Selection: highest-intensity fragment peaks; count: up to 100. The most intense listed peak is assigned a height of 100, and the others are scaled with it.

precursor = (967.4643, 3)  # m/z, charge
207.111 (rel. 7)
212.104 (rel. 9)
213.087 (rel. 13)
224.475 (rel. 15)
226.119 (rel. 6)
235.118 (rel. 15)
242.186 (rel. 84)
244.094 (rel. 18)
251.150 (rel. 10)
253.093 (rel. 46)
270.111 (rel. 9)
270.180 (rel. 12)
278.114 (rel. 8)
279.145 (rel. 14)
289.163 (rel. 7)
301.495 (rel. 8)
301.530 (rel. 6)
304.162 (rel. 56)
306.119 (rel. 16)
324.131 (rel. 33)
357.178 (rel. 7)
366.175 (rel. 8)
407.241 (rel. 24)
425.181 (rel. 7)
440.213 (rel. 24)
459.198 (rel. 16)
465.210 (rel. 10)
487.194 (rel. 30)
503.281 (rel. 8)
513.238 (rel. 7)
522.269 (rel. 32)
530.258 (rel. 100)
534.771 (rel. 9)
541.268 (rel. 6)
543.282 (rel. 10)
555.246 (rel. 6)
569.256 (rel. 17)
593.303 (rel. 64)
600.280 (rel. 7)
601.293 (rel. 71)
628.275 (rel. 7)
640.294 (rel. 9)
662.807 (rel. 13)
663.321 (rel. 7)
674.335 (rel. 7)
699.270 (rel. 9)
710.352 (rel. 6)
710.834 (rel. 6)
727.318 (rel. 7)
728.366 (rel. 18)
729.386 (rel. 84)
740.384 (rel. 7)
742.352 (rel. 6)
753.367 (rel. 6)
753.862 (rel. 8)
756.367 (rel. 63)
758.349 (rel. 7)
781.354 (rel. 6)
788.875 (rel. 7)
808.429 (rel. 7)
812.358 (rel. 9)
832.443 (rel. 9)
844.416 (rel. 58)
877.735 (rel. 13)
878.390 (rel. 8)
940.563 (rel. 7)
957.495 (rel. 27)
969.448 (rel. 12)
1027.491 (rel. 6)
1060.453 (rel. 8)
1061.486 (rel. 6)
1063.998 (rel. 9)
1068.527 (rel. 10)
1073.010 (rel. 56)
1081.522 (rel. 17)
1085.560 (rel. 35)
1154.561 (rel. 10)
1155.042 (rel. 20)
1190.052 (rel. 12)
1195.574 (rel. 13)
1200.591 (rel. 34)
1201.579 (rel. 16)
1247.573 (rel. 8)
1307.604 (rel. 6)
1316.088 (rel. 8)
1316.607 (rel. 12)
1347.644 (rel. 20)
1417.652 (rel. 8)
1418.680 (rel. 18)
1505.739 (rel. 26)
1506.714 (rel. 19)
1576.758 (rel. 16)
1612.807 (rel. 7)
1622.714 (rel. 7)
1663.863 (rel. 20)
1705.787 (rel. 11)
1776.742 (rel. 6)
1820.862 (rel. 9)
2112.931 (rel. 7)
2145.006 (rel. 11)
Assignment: (cam)-VLHDAYPDLNEASAFDQIDKAPEER - 0.70
Peak annotations:
- y(2), 304.162
- y(4), 530.258
- y(5), 601.293
- y(6), 729.386
- y(7), 844.416
- y(8), 957.495
- y(9), 1085.560
- y(9)(2+), 543.282
- y(10), 1200.591
- y(11), 1347.644
- y(11)(2+), 674.335
- y(12), 1418.680
- y(13), 1505.739
- y(13)(2+), 753.367
- y(14), 1576.758
- y(14)(2+), 788.875
- y(15), 1705.787
- y(19), 2145.006
- y(19)(2+), 1073.010
- y(20)(2+), 1154.561
- y(21)(2+), 1190.052
- y(22)(2+), 1247.573
- y(23)(2+), 1316.088
- y(23)(3+), 877.735
- b(2), 270.180
- b(3), 407.241
- b(4), 522.269
- b(5), 593.303
- b(6), 756.367
- b(9), 1081.522
- b(9)(2+), 541.268
- b(10), 1195.574
- b(11)(2+), 662.807
- y(4)-NH3, 513.238
- y(9)-NH3, 1068.527
- y(9)-NH3(2+), 534.771
- y(19)-H2O(2+), 1063.998
- b(11)-NH3, 1307.604
- a(2), 242.186
- int PD, 213.087
- int NE, 244.094
- int LH, 251.150
- int HD, 253.093
- int HDA, 324.131
- int LNE, 357.178
- int LHD, 366.175
- int PDLN, 440.213
- int HDAY, 487.194
- int PDLNE, 569.256
- int PDLNEA, 640.294
- y(13)(2+) 13C, 753.862

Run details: The sample comes from Streptomyces peucetius subsp. caesius. Digest: trypsin. Note that the data were acquired on Q Exactive HF with HCD fragmentation.